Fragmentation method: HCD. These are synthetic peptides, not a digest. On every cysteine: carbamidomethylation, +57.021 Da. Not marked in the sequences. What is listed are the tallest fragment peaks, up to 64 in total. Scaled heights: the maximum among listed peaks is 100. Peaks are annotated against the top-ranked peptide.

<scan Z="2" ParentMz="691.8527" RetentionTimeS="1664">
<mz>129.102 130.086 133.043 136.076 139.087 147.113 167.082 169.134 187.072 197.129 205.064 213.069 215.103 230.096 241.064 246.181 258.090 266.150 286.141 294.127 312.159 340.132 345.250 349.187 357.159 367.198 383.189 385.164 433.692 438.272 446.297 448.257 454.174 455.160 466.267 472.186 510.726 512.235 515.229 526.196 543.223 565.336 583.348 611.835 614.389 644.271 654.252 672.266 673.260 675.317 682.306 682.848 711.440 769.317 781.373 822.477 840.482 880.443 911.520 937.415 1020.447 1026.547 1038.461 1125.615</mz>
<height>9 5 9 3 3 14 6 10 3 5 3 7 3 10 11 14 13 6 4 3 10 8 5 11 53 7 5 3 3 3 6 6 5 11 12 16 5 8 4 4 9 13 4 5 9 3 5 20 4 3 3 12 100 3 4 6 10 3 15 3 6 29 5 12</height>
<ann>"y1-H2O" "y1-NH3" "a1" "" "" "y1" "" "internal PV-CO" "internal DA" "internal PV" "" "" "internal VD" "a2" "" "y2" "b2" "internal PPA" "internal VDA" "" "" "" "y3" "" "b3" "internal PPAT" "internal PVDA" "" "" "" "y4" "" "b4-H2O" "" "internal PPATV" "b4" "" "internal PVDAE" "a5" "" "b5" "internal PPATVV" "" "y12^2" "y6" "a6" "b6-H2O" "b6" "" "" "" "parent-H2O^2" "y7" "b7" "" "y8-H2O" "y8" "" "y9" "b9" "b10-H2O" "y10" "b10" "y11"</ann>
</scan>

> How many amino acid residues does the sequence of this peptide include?
It contains 13 residues.

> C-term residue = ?
Lysine, symbol K.

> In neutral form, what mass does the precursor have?
By the relation M = (m/z − 1.00728) × 2, M is 1381.691 Da.

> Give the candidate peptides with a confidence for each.
CPVDAEPPATVVK
Certainty: secure, 99%

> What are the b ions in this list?
b2, b3, b4, b5, b6, b7, b9 and b10.

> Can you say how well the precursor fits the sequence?
Since the calculated m/z is 691.8529, the error works out to -0.2 ppm.

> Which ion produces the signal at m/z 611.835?
For m/z 611.835, the assignment is y12^2: the last 12 residues (PVDAEPPATVVK), charge 2+.

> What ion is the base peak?
You are looking at y7 at m/z 711.440, which corresponds to the last 7 residues (PPATVVK), charge 1+.